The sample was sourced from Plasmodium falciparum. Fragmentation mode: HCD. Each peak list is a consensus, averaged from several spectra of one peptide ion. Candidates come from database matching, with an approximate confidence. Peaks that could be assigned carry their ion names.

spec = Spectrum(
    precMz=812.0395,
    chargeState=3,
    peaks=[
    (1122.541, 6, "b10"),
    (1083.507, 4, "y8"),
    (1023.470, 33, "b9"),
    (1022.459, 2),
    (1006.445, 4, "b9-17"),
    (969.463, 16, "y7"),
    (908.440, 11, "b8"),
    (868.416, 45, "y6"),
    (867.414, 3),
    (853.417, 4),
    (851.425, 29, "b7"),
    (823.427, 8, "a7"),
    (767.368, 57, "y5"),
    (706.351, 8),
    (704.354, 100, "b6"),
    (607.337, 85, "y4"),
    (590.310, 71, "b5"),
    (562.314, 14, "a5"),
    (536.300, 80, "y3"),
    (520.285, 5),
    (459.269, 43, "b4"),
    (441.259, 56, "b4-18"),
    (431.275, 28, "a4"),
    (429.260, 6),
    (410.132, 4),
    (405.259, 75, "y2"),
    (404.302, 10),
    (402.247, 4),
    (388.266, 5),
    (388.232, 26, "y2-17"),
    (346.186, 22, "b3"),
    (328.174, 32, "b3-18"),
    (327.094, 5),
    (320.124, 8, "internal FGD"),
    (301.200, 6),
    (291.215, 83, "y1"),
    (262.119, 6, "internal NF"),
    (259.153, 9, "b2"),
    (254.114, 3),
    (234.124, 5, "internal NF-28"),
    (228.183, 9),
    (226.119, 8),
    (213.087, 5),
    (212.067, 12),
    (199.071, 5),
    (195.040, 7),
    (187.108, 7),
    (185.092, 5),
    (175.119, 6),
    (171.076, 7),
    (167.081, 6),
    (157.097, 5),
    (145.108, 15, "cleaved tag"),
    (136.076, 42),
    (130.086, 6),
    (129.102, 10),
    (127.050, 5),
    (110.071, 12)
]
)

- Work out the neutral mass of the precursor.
  The m/z less the proton mass (1.00728), all multiplied by 3, is 2433.097 Da.

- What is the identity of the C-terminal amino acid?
  K (lysine).

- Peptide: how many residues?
  20 residues.

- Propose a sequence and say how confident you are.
  (itraq4)-GGSIMNFGDVDNNTTC(cam)AMNK(itraq4)
Assignment confidence: 99%

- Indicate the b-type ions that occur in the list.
  b2, b3, b4, b5, b6, b7, b8, b9 and b10.

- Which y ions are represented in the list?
  y1, y2, y3, y4, y5, y6, y7 and y8.

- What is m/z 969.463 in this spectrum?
  What appears at m/z 969.463 is y7, namely the last 7 residues (TTCAMNK), charge 1+.